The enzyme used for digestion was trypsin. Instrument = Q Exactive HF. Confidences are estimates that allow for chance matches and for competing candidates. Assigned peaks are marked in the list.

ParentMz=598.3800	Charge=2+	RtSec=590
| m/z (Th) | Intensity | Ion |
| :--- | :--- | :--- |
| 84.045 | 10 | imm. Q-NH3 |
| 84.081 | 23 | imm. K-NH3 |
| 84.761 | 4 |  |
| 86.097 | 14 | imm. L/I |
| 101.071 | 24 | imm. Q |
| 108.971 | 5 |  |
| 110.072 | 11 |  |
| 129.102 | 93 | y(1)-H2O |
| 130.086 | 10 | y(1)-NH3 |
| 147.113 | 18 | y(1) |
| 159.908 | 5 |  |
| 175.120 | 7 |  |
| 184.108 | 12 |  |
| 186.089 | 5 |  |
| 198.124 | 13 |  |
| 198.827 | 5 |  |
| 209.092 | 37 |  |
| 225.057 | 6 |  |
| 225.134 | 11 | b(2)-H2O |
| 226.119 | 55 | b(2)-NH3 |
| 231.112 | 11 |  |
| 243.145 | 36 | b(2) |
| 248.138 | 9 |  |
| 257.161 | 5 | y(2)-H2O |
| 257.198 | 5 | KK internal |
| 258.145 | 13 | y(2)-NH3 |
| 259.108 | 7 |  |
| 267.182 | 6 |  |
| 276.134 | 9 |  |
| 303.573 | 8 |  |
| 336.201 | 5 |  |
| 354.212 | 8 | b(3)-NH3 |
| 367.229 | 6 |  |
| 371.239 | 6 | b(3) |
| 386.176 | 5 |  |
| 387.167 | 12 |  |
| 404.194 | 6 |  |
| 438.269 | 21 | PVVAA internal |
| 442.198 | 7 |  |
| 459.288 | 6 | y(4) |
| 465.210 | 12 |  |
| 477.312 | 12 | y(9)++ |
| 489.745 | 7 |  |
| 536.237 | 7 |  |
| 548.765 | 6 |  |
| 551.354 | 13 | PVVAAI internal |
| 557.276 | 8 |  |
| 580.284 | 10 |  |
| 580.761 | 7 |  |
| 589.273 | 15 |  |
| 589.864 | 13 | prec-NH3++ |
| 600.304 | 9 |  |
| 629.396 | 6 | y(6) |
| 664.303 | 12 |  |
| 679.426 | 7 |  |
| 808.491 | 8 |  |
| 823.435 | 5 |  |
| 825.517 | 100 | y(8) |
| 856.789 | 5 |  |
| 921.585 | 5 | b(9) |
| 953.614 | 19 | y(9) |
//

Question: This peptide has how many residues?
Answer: Peptide length = 11 residues.

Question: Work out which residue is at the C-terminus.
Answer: Lysine (K)

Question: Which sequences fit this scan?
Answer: NKKPVVAAIQK
Certainty: confident, 99%
Another precursor seems to contribute: QFQQGAAGNM(+15.99)K, charge 2, m/z 598.28; its peaks: 276.134 is b(2), 404.194 is b(3), 465.210 is y(4), 589.273 is b(5), 664.303 is y(7)